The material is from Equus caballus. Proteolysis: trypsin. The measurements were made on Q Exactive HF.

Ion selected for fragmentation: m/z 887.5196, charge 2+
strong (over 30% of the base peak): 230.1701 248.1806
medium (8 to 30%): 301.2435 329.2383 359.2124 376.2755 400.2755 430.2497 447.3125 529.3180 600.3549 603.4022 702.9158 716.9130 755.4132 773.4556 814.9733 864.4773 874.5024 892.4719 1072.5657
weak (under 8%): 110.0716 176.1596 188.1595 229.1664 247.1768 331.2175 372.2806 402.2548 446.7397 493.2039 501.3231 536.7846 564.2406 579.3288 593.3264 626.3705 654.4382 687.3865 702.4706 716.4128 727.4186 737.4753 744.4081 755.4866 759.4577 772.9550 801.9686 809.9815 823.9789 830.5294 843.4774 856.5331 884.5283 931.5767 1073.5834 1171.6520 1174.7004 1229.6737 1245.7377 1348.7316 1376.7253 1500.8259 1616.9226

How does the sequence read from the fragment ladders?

The precursor has m/z 887.5196 and charge 2+, which gives a neutral mass of 1773.025 Da.

y series from the C-terminal end, starting value H2O + H+ (19.018):
y1 376.2755: +357.2577 = K(+229.16)
y2 447.3125: +71.0370 = A
y ion 603.4022: +156.0897 = possibly R, or G + V
y ion 702.4706: +99.0684 = V
y ion 830.5294: +128.0588 = possibly Q, or A + G
y ion 931.5767: +101.0473 = T
y ion 1174.7004: +243.1237 = possibly R + S
y ion 1245.7377: +71.0373 = A
From the last y ion to the whole peptide (MH+): 528.29 = an unread stretch

b series | from N-terminus | start H+ (1.007):
b1 359.2124: +358.2051 = E with the terminal +229.16
b2 430.2497: +71.0373 = A
b3 529.3180: +99.0683 = V
b4 600.3549: +71.0369 = A
b5 687.3865: +87.0316 = S
b6 744.4081: +57.0216 = G
b7 843.4774: +99.0693 = V
b ion 1171.6520: +328.1746 = an unread stretch

Combined: (tmt)-EAVASGVT<gap 128.0588>V<gap 156.0897>AK(tmt). These steps give only the mass of each gap.

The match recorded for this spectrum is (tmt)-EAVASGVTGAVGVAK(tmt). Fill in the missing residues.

The gap of 128.0588 is GA, calculated 128.059.
The gap of 156.0897 is GV, calculated 156.090.
The whole peptide comes to 1773.040 Da, against 1773.025 measured.

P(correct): 99%
Marked peaks: 376.2755 is y1 +K(tmt), 447.3125 is y2 +A, 603.4022 is y4 +GV, 702.4706 is y5 +V, 830.5294 is y7 +GA, 931.5767 is y8 +T, 1174.7004 is y11 +SGV, 1245.7377 is y12 +A, 359.2124 is b1 +(tmt)-E, 430.2497 is b2 +A, 529.3180 is b3 +V, 600.3549 is b4 +A, 687.3865 is b5 +S, 744.4081 is b6 +G, 843.4774 is b7 +V, 1171.6520 is b11, 331.2175 is a1, 402.2548 is a2, 501.3231 is a3, 716.4128 is a6, 230.1701 is intact tag